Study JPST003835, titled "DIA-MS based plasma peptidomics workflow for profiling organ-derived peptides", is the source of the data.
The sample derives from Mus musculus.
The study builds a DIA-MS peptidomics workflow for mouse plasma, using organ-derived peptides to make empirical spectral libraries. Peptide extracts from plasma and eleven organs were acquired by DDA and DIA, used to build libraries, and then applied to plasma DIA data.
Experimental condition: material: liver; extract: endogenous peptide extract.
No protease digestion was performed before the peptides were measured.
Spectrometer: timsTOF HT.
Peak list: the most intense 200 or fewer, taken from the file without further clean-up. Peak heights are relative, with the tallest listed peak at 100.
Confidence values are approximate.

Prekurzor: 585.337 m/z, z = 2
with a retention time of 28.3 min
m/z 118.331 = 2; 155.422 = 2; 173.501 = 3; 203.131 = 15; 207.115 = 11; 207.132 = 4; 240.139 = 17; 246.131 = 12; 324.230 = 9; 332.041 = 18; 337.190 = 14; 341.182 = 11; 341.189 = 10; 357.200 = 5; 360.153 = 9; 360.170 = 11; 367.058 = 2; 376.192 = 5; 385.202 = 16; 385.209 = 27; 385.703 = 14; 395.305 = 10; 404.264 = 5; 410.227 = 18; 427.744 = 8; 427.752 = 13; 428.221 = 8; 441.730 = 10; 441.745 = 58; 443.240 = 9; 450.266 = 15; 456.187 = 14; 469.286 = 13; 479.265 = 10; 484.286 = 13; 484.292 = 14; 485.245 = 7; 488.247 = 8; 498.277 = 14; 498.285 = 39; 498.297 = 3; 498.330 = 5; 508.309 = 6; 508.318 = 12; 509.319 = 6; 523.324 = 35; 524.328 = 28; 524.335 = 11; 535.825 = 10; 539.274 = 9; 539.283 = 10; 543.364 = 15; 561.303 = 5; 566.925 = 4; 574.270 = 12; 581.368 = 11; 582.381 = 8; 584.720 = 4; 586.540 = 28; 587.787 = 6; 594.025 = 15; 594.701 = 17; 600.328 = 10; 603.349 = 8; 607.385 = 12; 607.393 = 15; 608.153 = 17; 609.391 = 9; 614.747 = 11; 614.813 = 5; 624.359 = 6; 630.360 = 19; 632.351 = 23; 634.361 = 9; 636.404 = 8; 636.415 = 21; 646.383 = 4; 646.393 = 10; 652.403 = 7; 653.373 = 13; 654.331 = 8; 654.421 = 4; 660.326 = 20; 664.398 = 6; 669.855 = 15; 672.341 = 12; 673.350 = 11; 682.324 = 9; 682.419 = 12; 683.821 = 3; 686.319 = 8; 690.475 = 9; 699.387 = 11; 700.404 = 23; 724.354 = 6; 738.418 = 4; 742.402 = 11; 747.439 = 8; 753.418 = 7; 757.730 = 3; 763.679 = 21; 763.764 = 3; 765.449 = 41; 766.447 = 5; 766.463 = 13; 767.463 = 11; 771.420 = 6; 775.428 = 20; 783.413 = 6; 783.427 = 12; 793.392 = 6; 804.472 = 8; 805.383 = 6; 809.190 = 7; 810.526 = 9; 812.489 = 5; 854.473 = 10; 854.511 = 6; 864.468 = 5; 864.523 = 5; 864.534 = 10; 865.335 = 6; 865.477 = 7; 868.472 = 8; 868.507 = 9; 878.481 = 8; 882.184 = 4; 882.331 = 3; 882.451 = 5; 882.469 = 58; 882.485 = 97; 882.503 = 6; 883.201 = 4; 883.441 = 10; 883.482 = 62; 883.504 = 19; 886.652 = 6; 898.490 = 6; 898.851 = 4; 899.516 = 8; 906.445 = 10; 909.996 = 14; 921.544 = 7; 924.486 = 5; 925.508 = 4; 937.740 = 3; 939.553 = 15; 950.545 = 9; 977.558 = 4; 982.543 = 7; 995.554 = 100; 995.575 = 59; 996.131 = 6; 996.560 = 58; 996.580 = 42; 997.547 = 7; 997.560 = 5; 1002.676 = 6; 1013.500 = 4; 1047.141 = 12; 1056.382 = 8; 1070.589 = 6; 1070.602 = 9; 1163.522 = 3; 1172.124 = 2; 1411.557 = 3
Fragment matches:
498.33  y5
682.42  y7 +PS
810.53  y8 +K
939.55  y9 +E
1070.60  y10 +M
360.15  b3 +VME
488.25  b4 +K
672.34  b6 +PS
385.20  b7²⁺ +P
882.47  b8 +L
441.75  b8²⁺
995.55  b9 +L
498.29  b9²⁺
664.40  y7-H2O
921.54  y9-H2O
654.33  b6-H2O
376.19  b7-H2O²⁺
864.47  b8-H2O
977.56  b9-H2O
324.23  internal-PLL
508.32  internal-PSPLL
607.39  internal-PSPLLV
385.70  b7²⁺ 13C
509.32  internal-PSPLL 13C
673.35  b6 13C
996.56  b9 13C
997.56  b9 13C2
Leading candidate: VMEKPSPLLVG
Est. probability: 0.99
Other possibilities: none
Modifications: none; Formula: C53H92N12O15S; Calculated monoisotopic mass: 1168.6526 Da; Cleavages seen: 8 of 10; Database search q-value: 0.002